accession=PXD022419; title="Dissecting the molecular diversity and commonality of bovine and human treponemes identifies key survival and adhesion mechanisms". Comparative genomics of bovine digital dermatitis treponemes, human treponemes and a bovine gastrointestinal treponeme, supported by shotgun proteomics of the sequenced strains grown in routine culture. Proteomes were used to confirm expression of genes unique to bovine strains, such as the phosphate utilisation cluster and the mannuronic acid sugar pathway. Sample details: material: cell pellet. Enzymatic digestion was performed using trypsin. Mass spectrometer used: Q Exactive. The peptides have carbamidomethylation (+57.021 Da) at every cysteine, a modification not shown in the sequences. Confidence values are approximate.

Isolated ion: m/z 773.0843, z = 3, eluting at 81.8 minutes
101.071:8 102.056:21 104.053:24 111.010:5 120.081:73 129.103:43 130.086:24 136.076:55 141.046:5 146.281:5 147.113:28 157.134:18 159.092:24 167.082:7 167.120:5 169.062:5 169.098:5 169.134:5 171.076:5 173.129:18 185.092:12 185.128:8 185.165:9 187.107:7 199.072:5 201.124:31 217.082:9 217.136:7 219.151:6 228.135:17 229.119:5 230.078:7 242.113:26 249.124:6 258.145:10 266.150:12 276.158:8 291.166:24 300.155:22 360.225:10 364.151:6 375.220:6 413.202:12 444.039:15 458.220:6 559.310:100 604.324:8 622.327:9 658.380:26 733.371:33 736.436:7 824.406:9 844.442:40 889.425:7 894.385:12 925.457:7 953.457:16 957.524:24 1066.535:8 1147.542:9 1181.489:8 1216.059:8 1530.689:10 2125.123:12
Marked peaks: y5 at 559.310, F immonium at 120.081, y1-H2O at 129.103, y8 at 844.442, b2 at 201.124, y1 at 147.113, y6 at 658.380, y9 at 957.524, y1-NH3 at 130.086, internal-EGL at 300.155, E immonium at 102.056, a2 at 173.129, internal-PSVE at 413.202, y2-H2O at 258.145, Q immonium at 101.071, y2 at 276.158, y3 at 375.220, b4 at 458.220
Top candidate: ISQEGLNFVTASILADVPSVEK (confidence 90%)
Modified residues: none
Monoisotopic mass: 2316.2213 Da
Mass error: +4.2 ppm
Explained intensity: 49%
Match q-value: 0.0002